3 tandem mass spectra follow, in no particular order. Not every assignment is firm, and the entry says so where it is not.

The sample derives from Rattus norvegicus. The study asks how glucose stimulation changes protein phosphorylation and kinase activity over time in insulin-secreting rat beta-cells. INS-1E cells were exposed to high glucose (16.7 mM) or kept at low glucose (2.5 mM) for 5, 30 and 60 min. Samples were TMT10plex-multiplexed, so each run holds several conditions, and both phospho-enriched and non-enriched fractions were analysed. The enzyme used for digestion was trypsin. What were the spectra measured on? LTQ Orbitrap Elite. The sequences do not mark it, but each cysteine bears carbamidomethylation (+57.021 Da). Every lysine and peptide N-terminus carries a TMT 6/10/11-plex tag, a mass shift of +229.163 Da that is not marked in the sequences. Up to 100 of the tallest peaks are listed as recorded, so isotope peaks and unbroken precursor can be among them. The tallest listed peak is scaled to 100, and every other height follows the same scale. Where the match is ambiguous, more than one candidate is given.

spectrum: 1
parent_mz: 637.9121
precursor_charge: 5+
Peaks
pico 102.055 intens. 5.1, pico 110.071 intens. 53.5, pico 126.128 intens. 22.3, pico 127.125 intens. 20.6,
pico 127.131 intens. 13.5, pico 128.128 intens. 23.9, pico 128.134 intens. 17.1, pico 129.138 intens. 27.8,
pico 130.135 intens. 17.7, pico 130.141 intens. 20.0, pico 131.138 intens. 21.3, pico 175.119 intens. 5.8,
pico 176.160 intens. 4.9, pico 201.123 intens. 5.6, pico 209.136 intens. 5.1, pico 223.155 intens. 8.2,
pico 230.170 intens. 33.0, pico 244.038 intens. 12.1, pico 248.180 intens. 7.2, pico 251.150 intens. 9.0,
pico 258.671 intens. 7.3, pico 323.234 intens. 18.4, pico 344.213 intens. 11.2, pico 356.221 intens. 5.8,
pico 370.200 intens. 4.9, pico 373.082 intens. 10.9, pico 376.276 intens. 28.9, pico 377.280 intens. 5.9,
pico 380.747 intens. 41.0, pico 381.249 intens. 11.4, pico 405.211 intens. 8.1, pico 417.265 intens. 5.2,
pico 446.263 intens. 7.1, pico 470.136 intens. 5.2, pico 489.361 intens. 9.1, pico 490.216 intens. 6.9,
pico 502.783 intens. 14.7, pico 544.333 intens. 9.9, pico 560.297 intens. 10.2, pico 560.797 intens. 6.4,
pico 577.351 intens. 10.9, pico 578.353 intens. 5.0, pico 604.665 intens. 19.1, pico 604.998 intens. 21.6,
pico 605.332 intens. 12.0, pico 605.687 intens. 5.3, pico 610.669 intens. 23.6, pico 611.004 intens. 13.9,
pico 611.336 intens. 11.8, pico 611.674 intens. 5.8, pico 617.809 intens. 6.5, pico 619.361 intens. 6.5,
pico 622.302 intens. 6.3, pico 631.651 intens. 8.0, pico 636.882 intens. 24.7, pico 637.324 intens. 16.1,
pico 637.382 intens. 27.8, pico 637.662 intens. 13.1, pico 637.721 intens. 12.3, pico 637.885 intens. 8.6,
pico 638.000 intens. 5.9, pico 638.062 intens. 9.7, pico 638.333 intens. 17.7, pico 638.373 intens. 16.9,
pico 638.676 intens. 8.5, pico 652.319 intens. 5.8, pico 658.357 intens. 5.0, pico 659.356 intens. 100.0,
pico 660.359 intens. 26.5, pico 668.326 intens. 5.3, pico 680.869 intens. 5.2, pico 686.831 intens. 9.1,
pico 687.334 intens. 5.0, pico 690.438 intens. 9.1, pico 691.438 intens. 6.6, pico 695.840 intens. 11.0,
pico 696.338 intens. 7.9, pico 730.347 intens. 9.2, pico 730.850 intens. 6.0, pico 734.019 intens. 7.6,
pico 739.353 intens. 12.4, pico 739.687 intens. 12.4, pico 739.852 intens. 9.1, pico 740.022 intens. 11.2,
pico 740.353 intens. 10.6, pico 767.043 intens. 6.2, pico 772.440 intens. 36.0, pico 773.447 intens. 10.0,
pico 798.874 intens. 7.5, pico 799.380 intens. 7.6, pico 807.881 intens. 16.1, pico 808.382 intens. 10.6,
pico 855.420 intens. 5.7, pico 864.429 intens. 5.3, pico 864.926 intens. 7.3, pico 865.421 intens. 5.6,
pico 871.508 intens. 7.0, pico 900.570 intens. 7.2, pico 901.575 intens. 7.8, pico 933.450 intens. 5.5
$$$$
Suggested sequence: NTVDLVNTHHLHSSS[Phospho]DDEDDRLK
ID confidence: leaning
Could also be: NTVDLVNTHHLHSS[Phospho]SDDEDDRLK - doubtful
The site of the modification is ambiguous.
Interpreted peaks (top candidate):
imm. E	102.055
imm. H	110.071
reporter	126.128
reporter	127.125
reporter	127.131
reporter	128.128
reporter	128.134
reporter	129.138
reporter	130.135
reporter	130.141
reporter	131.138
internal TV	201.123
internal HL-CO	223.155
tag ion	230.170
internal HL	251.150
y3^2	323.234
b1	344.213
y1	376.276
y1 isotope	377.280
y4^2	380.747
y4^2 isotope	381.249
a2	417.265
y2	489.361
internal NTHH	490.216
y6^2	502.783
b3	544.333
y7^2	560.297
y7^2 isotope	560.797
y8^2	617.809
y9-H3PO4^2	652.319
b4	659.356
b4 isotope	660.359
b10^2	680.869
y10-H3PO4^2	695.840
y10-H3PO4^2 isotope	696.338
y11-H3PO4^2	739.353
y11-H3PO4^2 isotope	739.852
y11-H3PO4^2 2nd isotope	740.353
b5	772.440
b5 isotope	773.447
y12-H3PO4^2	807.881
y12-H3PO4^2 isotope	808.382
y13-H3PO4^2	864.429
y13-H3PO4^2 isotope	864.926
y13-H3PO4^2 2nd isotope	865.421
b6	871.508

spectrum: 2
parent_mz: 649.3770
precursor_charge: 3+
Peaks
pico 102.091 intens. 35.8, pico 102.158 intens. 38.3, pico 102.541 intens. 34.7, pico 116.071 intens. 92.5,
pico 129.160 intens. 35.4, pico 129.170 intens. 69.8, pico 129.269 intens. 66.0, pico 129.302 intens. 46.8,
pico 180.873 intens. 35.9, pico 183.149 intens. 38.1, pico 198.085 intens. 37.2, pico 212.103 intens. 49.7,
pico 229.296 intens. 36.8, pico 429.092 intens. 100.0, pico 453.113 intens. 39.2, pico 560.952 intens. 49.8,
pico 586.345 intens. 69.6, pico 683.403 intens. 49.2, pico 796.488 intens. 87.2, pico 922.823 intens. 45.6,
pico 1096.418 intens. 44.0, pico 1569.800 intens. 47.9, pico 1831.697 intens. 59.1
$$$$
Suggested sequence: IQDPLLQAVTPNPTLP
ID confidence: fairly confident
Matched intensity: 25%
Backbone bonds with an ion: 4 of 15
Interpreted peaks:
y1	116.071
b3	586.345
b4	683.403
b5	796.488

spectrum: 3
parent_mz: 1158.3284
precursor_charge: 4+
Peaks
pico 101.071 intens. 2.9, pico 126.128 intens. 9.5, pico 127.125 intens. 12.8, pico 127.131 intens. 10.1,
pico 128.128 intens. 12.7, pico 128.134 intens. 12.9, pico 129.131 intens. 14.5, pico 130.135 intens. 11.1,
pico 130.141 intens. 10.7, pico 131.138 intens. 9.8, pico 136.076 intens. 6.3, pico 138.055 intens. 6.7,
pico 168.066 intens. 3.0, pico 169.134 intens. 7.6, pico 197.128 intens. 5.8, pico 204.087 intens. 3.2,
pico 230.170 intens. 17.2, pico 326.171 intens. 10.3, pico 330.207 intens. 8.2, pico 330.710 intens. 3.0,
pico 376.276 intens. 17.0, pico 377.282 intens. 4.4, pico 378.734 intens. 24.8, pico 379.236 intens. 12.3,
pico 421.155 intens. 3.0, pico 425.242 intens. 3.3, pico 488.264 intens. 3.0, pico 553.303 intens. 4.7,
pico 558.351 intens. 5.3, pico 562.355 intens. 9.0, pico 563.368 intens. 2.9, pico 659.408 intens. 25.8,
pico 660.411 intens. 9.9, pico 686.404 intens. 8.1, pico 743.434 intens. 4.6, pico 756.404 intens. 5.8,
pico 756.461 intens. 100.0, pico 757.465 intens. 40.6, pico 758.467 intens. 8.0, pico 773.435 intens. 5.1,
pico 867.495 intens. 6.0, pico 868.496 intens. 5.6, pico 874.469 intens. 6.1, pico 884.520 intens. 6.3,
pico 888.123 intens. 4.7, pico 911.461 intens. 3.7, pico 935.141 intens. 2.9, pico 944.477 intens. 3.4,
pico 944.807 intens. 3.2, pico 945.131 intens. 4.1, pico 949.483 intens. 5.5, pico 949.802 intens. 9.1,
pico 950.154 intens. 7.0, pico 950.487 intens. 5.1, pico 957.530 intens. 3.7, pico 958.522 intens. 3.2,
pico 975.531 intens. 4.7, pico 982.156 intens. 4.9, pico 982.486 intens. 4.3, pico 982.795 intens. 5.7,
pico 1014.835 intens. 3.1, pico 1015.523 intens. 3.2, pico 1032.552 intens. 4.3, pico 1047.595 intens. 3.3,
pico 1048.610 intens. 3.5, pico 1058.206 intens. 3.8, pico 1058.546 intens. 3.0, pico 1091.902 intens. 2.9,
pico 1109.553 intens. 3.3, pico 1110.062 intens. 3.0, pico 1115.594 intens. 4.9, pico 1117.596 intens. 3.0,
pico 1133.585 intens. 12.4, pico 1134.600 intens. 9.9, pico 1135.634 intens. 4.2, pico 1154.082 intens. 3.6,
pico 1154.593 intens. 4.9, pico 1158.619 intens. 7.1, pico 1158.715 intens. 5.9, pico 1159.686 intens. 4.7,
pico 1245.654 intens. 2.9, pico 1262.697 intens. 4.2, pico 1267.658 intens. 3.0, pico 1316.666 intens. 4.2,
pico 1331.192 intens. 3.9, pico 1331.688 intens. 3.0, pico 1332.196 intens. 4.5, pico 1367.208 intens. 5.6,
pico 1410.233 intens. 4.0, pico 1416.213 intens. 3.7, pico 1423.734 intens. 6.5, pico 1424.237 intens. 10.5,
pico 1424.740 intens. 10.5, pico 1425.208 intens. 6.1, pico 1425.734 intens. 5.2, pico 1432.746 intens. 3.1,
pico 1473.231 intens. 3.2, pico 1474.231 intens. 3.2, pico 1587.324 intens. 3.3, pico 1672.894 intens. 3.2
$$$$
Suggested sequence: TNIQGMTGTPMVAAS[Phospho]PERHDGGLQANPVEVQSYQPPWK
ID confidence: fairly confident
Matched intensity: 65%
Backbone bonds with an ion: 13 of 37
Interpreted peaks:
imm. Q	101.071
reporter	126.128
reporter	127.125
reporter	127.131
reporter	128.128
reporter	128.134
reporter	129.131
reporter	130.135
reporter	130.141
reporter	131.138
imm. Y	136.076
internal PV-CO	169.134
internal PV	197.128
tag ion	230.170
internal PVE	326.171
y3^2	330.207
y3^2 isotope	330.710
y1	376.276
y1 isotope	377.282
y4^2	378.734
y4^2 isotope	379.236
internal PVEV	425.242
b3	558.351
y2	562.355
y3	659.408
y3 isotope	660.411
b4	686.404
b5	743.434
y4	756.461
y4 isotope	757.465
y4 2nd isotope	758.467
y5-NH3	867.495
y5-NH3 isotope	868.496
b6	874.469
y5	884.520
b7	975.531
b8-NH3	1015.523
b8	1032.552
y6	1047.595
y7-NH3	1117.596
b9	1133.585
p-NH3^4	1154.082
y8-NH3	1245.654